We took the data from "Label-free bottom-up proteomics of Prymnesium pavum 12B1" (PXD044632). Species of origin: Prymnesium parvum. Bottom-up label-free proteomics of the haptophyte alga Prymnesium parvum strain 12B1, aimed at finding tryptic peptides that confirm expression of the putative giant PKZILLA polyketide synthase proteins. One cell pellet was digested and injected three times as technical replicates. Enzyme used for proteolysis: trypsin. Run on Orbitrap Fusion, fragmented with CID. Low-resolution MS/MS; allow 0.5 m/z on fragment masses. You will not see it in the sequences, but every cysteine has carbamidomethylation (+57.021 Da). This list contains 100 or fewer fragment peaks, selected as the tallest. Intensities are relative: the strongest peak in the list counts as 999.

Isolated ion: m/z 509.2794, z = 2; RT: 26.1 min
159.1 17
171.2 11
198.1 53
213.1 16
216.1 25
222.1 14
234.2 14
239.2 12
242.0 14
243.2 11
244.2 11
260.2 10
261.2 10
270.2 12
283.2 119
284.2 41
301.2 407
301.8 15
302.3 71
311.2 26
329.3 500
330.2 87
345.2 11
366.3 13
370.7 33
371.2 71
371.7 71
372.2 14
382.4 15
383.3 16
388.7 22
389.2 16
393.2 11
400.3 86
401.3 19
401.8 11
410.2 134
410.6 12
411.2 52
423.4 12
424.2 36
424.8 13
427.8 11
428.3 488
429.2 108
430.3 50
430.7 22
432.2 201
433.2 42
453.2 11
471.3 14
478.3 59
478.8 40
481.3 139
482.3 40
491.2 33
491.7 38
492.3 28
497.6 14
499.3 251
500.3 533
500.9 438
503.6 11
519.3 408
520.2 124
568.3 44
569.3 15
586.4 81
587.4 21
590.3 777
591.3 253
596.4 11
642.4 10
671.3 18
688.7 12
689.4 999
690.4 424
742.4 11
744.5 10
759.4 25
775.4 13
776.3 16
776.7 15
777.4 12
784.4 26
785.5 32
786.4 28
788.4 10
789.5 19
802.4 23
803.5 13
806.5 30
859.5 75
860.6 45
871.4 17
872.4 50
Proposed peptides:
1. GTGIVASPTSK, probability 99%
Share of listed intensity explained: 76%
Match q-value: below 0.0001
Protein: Small ribosomal subunit protein uS5 (AB1Y20_004069, A0AB34J8R8)
Residues: 189-199
Observed mass: 1016.544 Da
Identified fragments:
689.4,y7
590.3,y6
500.3,precursor-H2O(2+)
329.3,b4
428.3,b5
690.4,y7+i
519.3,y5
301.2,a4
591.3,y6+i
499.3,b6
432.2,y4
481.3,b6-H2O
410.2,b5-H2O
520.2,y5+i
429.2,b5+i
400.3,a5
586.4,b7
859.5,y9
198.1,b3-H2O
860.6,y9+i
568.3,b7-H2O
433.2,y4+i
482.3,b6-H2O+i
785.5,y8-NH3
311.2,b4-H2O
784.4,b9
216.1,b3
802.4,y8
587.4,b7+i
569.3,b7-H2O+i
803.5,y8+i